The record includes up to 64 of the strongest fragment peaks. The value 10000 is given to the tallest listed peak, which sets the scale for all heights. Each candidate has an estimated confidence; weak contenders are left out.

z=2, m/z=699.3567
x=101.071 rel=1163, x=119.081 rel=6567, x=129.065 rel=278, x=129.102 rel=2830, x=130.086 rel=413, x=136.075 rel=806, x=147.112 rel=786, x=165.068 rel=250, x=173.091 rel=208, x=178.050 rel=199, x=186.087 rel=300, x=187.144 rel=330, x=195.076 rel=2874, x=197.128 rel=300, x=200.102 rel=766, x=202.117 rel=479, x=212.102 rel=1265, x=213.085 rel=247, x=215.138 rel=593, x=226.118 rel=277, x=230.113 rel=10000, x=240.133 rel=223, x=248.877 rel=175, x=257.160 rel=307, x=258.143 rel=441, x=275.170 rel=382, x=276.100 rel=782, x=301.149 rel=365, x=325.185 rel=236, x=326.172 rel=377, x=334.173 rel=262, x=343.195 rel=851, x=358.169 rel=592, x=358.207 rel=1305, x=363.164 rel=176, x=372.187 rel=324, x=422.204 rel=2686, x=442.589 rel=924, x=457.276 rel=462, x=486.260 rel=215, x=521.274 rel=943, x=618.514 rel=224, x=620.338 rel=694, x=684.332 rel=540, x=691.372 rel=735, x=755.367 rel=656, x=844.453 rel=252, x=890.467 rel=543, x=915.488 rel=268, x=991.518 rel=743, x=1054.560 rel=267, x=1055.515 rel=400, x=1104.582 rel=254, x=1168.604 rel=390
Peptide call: TQLTAQAYVM(ox)QK
ID confidence: confident
Calculated monoisotopic mass: 1396.7021 Da
Precursor mass error: -2.3 ppm
Cleavages seen: 8 of 11
Protein match: PpiC domain-containing protein (HMPREF9195_00652, A0AA87NS34)
Location: 147-158
Ions assigned: 101.071 (Imm-Q); 129.102 (y1-18); 130.086 (y1-17); 136.075 (Imm-Y); 147.112 (y1); 173.091 (int. TA); 187.144 (int. LT-28); 197.128 (int. LT-18); 200.102 (int. AQ); 202.117 (a2); 212.102 (b2-18); 213.085 (b2-17); 215.138 (int. LT); 230.113 (b2); 257.160 (y2-18); 258.143 (y2-17); 275.170 (y2); 276.100 (int. M(ox)Q); 301.149 (int. TAQ); 325.185 (b3-18); 326.172 (b3-17); 334.173 (int. AYV); 343.195 (b3); 358.207 (y3-64); 363.164 (int. QAY); 372.187 (int. TAQA); 422.204 (y3); 457.276 (y4-64); 521.274 (y4); 620.338 (y5-64); 684.332 (y5); 691.372 (y6-64); 755.367 (y6); 890.467 (y8-64); 991.518 (y9-64); 1055.515 (y9); 1168.604 (y10)

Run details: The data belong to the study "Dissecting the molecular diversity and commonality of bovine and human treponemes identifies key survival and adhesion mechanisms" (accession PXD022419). Experimental condition: material: cell pellet. The peptides result from digestion with trypsin. Spectra from Q Exactive.